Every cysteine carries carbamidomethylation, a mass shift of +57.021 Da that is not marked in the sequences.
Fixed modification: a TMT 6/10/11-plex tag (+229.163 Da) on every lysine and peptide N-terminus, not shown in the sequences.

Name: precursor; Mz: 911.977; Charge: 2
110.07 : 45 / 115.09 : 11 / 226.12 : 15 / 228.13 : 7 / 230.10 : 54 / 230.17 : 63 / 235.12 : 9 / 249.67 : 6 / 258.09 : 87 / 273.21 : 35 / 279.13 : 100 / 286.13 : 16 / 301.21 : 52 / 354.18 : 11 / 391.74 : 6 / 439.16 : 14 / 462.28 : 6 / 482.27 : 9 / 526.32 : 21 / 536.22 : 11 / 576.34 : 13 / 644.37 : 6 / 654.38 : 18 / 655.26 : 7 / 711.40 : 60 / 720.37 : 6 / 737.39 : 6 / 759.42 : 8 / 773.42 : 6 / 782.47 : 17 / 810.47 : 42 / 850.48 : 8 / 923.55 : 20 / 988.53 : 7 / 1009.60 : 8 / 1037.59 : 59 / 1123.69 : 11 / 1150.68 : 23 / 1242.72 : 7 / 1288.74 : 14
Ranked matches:
1. APQQGVLNLHPCPY: 99%
Modifications: only the fixed ones | Formula: C79[13C]4H128N21[15N]O22S | Theoretical neutral mass: 1821.9399 Da | Matched intensity: 84% | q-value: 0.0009 | Organism: Mus musculus | Neutral mass: 1821.939 Da | Stretches of unproven order: P2-Q3, P13-Y14
Fragment matches:
110.07 H immonium
226.12 internal PQ
228.13 internal LN
230.10 internal PC-CO
230.17 whole tag
235.12 internal HP
258.09 internal PC
273.21 a(1)
279.13 y(2)
301.21 b(1)
354.18 internal PQQ
439.16 y(3)
526.32 b(3)
536.22 y(4)
644.37 b(10)++
654.38 b(4)
711.40 b(5)
782.47 a(6)
810.47 b(6)
923.55 b(7)
1009.60 a(8)
1037.59 b(8)
1150.68 b(9)

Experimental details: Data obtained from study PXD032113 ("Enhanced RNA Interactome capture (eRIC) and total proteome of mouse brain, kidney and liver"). The sample was prepared from Mus musculus. Recorded for this sample: strain: C57BL/6J; genotype: wild type. Enzyme used for proteolysis: trypsin. The spectra were recorded on Orbitrap Fusion Lumos.